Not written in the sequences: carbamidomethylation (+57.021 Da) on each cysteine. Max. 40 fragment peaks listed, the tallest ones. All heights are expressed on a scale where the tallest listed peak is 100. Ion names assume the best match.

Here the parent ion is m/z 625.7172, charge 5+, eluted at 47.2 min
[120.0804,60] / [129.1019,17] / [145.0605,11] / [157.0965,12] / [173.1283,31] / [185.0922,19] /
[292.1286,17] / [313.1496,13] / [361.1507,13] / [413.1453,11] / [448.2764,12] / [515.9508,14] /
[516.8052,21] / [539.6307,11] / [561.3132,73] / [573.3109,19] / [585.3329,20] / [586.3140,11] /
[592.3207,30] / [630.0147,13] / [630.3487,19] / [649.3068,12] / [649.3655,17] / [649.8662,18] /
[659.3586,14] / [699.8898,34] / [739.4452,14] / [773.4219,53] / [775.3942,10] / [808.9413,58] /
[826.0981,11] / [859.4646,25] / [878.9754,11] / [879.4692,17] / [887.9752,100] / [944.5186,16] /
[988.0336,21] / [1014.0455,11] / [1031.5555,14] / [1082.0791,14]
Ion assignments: 739.4452 [y7+]; 448.2764 [y8++]; 516.8052 [y9++]; 585.3329 [y10++]; 649.3655 [y11++]; 699.8898 [y12++]; 773.4219 [y13++]; 515.9508 [y13+++]; 808.9413 [y14++]; 539.6307 [y14+++]; 859.4646 [y15++]; 573.3109 [y15+++]; 887.9752 [y16++]; 592.3207 [y16+++]; 944.5186 [y17++]; 630.0147 [y17+++]; 988.0336 [y18++]; 1031.5555 [y19++]; 1082.0791 [y20++]; 145.0605 [b2+]; 292.1286 [b3+]; 878.9754 [y16-H2O++]; 879.4692 [y16-NH3++]; 361.1507 [b4-H2O+]; 157.0965 [int(SP-CO)]; 185.0922 [int(SP)]; 313.1496 [int(PSQ)]; 120.0804 [imm. F]; 630.3487 [y17+++ isotope]; 649.8662 [y11++ isotope]
Best match: SGFSSPSPSQTSSLGTAFTQHHRPVITGPR
Confidence: confident, 99%
Modifications: none; Elemental formula: C135H210N42O44; Share of listed intensity explained: 78%; Protein: Nuclear factor 1 A-type (NFIA, Q12857); Position in protein: 329-358; Taxon: Homo sapiens; Observed mass: 3123.550 Da

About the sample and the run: Sample: Homo sapiens. Conditions of this sample: clinical group: histologically normal; time: fetal; material: ovary; extract: basic reversed-phase peptide fractionation; method: basic reversed-phase fractionation, LTQ Orbitrap Elite; fraction: 18. Proteolysis: trypsin. Precursors were fragmented using HCD.